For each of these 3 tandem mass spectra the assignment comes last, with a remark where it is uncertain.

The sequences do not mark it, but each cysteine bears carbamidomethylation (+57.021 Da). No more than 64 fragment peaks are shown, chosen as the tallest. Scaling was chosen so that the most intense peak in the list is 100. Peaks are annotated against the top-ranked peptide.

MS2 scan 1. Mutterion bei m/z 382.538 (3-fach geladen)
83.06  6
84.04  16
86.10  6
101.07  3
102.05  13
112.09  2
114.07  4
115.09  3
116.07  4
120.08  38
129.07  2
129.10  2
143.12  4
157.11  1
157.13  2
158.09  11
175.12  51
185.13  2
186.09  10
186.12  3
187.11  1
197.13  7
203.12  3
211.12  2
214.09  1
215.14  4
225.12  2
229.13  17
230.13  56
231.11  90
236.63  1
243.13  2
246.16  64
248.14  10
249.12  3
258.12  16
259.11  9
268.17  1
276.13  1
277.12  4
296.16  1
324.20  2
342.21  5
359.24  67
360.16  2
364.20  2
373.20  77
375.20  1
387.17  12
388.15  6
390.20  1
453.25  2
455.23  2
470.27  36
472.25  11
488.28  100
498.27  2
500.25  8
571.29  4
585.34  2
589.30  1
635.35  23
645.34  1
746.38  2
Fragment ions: 175.12 y1 +R | 246.16 y2 +A | 375.20 y3 +E | 472.25 y4 +P | 236.63 y4++ | 585.34 y5 +L | 187.11 b2 +SV | 157.11 y1-H2O | 158.09 y1-NH3 | 229.13 y2-NH3 | 455.23 y4-NH3 | 84.04 imm. E-H2O | 86.10 imm. L/I | 102.05 imm. E | 112.09 imm. R-NH3
Rank 1: SVMDKLPEAR
Match confidence: strong
Not ruled out: none
Chemical formula: C48H84N14O16S
Share of listed intensity explained: 24%
Cleavages seen: 6 of 9

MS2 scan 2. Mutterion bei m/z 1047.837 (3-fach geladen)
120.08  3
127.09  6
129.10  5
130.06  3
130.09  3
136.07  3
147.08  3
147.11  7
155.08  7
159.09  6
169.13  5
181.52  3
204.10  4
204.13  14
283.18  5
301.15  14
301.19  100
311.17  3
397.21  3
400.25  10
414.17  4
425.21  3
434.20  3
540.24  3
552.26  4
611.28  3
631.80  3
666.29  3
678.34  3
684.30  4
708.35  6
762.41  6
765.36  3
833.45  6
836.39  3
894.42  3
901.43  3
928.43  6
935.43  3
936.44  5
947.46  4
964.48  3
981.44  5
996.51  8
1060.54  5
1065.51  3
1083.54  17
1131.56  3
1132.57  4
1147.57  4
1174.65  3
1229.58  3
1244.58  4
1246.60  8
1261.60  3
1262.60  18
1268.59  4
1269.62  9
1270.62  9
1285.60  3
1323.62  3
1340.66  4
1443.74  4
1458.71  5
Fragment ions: 147.11 y1 +K | 204.13 y2 +G | 301.19 y3 +P | 400.25 y4 +V | 762.41 y7 +TNF | 833.45 y8 +A | 996.51 y9 +Y | 1083.54 y10 +S | 1269.62 y11 +W | 1340.66 y12 +A | 155.08 b2 +GP | 397.21 b4 +LE | 947.46 b9 | 1060.54 b10 +L | 1147.57 b11 +S | 1262.60 b12 +D | 631.80 b12++ | 1458.71 b14 +PV | 129.10 y1-H2O | 130.09 y1-NH3 | 283.18 y3-H2O | 1323.62 y12-NH3 | 678.34 b7-NH3 | 1244.58 b12-H2O | 928.43 b18-NH3++ | 127.09 a2 | 311.17 int. PVN | 425.21 int. PVNN | 434.20 int. ATNF | 540.24 int. PVNNN[+0.9840] | 120.08 imm. F | 136.07 imm. Y | 159.09 imm. W | 1270.62 y11 13C
Rank 1: GPLENLADHLSDPVNNN[+0.9840]AWSYATNFVPGK
Match confidence: weak
Not ruled out: GPLENLADHLSDPVN[+0.9840]NNAWSYATNFVPGK [very weak]; GPLENLADHLSDPVNN[+0.9840]NAWSYATNFVPGK [very weak]
Source protein: Chlorophyll a-b binding protein 8, chloroplastic (CAB8, P27490)

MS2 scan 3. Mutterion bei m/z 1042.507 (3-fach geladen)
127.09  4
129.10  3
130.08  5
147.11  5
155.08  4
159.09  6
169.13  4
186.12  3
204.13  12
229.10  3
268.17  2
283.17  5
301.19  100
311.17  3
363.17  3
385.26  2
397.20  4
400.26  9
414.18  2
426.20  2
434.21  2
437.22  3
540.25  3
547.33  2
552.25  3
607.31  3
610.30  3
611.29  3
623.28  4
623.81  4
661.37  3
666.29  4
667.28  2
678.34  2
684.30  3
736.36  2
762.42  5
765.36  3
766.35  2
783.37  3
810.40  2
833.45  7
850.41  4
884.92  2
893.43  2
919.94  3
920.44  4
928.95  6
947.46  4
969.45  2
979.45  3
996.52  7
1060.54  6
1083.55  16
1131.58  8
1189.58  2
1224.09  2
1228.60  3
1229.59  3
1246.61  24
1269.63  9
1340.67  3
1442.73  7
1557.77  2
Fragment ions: 147.11 y1 +K | 204.13 y2 +G | 301.19 y3 +P | 400.26 y4 +V | 547.33 y5 +F | 661.37 y6 +N | 762.42 y7 +T | 833.45 y8 +A | 996.52 y9 +Y | 1083.55 y10 +S | 1269.63 y11 +W | 1340.67 y12 +A | 155.08 b2 +GP | 268.17 b3 +L | 810.40 b8 | 947.46 b9 +H | 1060.54 b10 +L | 1131.58 b11 +A | 1246.61 b12 +D | 623.81 b12++ | 1442.73 b14 +PV | 1557.77 b15 +N[+0.9840] | 893.43 b17++ +NN | 928.95 b18++ +A | 129.10 y1-H2O | 607.31 b6-NH3 | 1228.60 b12-H2O | 1229.59 b12-NH3 | 884.92 b17-NH3++ | 919.94 b18-H2O++ | 920.44 b18-NH3++ | 127.09 a2 | 426.20 int. PVN[+0.9840]N | 434.21 int. ATNF | 437.22 int. LADH | 540.25 int. PVN[+0.9840]NN | 159.09 imm. W
Rank 1: GPLENLADHLADPVN[+0.9840]NNAWSYATNFVPGK
Match confidence: weak
Not ruled out: GPLENLADHLADPVNNN[+0.9840]AWSYATNFVPGK [very weak]; GPLENLADHLADPVNN[+0.9840]NAWSYATNFVPGK [very weak]

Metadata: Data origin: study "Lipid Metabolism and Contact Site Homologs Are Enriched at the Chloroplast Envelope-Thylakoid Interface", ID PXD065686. The material is from Lathyrus oleraceus. Enzymatic digestion was performed using trypsin. MS/MS acquired on Orbitrap Eclipse.